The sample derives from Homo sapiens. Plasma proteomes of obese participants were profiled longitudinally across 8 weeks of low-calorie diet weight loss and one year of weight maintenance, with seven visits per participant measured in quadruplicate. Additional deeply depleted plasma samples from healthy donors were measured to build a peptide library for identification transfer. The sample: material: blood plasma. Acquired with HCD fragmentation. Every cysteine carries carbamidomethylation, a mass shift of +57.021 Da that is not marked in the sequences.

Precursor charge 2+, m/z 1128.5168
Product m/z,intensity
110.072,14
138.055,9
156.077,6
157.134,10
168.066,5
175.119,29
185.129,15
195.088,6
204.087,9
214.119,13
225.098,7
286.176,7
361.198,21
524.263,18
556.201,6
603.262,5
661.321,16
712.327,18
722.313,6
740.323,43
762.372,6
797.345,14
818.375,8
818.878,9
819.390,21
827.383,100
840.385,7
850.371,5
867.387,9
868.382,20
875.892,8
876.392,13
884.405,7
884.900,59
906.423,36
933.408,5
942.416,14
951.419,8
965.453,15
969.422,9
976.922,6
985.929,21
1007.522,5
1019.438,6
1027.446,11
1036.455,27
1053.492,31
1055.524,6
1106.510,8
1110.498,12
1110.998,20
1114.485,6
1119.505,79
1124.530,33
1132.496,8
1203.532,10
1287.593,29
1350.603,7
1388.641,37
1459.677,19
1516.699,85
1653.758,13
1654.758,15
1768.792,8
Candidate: ALTSDN[+0.9840]HGATYAFSGTHYWR
Conf.: 0.99
Close rivals: none
Chemical formula: C101H138N28O32
Precursor error: +7.0 ppm
Protein: Hemopexin (HPX, P02790)
Protein's organism: Homo sapiens
Measured neutral mass: 2255.019 Da
Fragment annotation: 175.119 is y1 +R, 361.198 is y2 +W, 524.263 is y3 +Y, 661.321 is y4 +H, 762.372 is y5 +T, 819.390 is y6 +G, 906.423 is y7 +S, 1053.492 is y8 +F, 1124.530 is y9 +A, 1287.593 is y10 +Y, 1388.641 is y11 +T, 1459.677 is y12 +A, 1516.699 is y13 +G, 1653.758 is y14 +H, 827.383 is y14^2, 1768.792 is y15 +N[+0.9840], 884.900 is y15^2, 942.416 is y16^2 +D, 985.929 is y17^2 +S, 1036.455 is y18^2 +T, 185.129 is b2 +AL, 286.176 is b3 +T, 603.262 is b6 +SDN[+0.9840], 740.323 is b7 +H, 797.345 is b8 +G, 868.382 is b9 +A, 969.422 is b10 +T, 1132.496 is b11 +Y, 1203.532 is b12 +A, 1350.603 is b13 +F, 1106.510 is y9-18, 818.375 is y14-18^2, 875.892 is y15-18^2, 876.392 is y15-17^2, 933.408 is y16-18^2, 976.922 is y17-18^2, 1027.446 is y18-18^2, 722.313 is b7-18, 850.371 is b9-18, 951.419 is b10-18, 1114.485 is b11-18, 157.134 is a2, 712.327 is a7, 840.385 is a9, 1119.505 is precursor-18^2, 195.088 is internal-HG, 110.072 is imm(H), 818.878 is y14-18^2+i, 1654.758 is y14+i